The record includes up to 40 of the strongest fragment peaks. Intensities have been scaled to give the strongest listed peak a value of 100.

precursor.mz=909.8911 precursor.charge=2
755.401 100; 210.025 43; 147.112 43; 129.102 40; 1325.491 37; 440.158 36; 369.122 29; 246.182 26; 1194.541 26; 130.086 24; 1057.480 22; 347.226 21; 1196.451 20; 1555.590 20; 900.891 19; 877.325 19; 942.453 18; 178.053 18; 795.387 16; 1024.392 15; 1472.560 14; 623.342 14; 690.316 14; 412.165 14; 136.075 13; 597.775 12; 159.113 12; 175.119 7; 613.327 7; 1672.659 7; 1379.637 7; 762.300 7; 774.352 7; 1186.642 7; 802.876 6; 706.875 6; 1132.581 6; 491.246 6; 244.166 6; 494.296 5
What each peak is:
m/z 147.112: y1
m/z 246.182: y2
m/z 347.226: y3
m/z 494.296: y4
m/z 623.342: y5
m/z 795.387: y7
m/z 942.453: y8
m/z 1057.480: y9
m/z 1194.541: y10
m/z 597.775: y10²⁺
m/z 1379.637: y12
m/z 690.316: y12²⁺
m/z 774.352: y14²⁺
m/z 802.876: y15²⁺
m/z 369.122: b4
m/z 440.158: b5
m/z 762.300: b8
m/z 877.325: b9
m/z 1024.392: b10
m/z 1196.451: b12
m/z 1325.491: b13
m/z 1472.560: b14
m/z 1672.659: b16
m/z 129.102: y1-H2O
m/z 130.086: y1-NH3
m/z 1555.590: b15-H2O
m/z 412.165: a5
m/z 900.891: prec-H2O²⁺
ID: C[+39.9949]AGPAGQHDFGDEFTVK (likely)

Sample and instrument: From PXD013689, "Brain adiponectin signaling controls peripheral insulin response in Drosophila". The sample was taken from Drosophila melanogaster. The sample: material: whole larvae lysate; extract: anti-Myc immunoprecipitation. Digestion of the proteins employed trypsin. The spectra were recorded on Q Exactive.